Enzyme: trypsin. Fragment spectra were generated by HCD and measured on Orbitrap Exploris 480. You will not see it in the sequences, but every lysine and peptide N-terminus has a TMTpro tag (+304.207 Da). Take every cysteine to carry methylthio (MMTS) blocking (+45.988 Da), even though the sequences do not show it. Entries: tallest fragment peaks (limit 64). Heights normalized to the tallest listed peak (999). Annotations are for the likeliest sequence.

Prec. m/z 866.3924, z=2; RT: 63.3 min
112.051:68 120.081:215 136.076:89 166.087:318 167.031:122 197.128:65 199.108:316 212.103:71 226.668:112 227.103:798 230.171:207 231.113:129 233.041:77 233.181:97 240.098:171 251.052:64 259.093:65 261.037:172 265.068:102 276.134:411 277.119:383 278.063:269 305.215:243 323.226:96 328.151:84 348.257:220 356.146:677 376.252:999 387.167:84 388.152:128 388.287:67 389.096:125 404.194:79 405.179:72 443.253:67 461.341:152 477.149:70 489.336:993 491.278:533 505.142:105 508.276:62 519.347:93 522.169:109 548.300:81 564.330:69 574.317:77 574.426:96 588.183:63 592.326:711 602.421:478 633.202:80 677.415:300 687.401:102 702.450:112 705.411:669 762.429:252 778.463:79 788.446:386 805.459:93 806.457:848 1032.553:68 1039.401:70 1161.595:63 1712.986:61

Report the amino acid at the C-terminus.
F, that is, phenylalanine.

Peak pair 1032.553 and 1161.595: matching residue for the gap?
Gap 129.042: glutamate (E), residue mass 129.043.

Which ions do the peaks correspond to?
m/z 120.081: immonium F
m/z 166.087: y1
m/z 199.108: int(TP)
m/z 227.103: int(PE)
m/z 259.093: int(EE)
m/z 276.134: y2-18
m/z 277.119: y2-17
m/z 278.063: int(CQ)
m/z 305.215: cleaved tag
m/z 328.151: int(TPE)
m/z 348.257: a1
m/z 356.146: int(PEE)
m/z 376.252: b1
m/z 404.194: y3-18
m/z 405.179: y3-17
m/z 491.278: b2
m/z 505.142: int(PEEC)
m/z 564.330: a3
m/z 574.317: b3-18
m/z 592.326: b3
m/z 633.202: int(PEECQ)
m/z 677.415: a4
m/z 687.401: b4-18
m/z 705.411: b4
m/z 778.463: a5
m/z 788.446: b5-18
m/z 806.457: b5
m/z 1032.553: b7
m/z 1161.595: b8

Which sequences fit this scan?
ADTLTPEECQQF, 99%

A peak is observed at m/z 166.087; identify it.
Peak m/z 166.087 -> y1: the last residue (F), charge 1+.

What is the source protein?
Septin-7 (SEPTIN7, Q16181), residues 196 to 207.

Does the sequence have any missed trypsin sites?
Count: 0.

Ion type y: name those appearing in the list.
y1.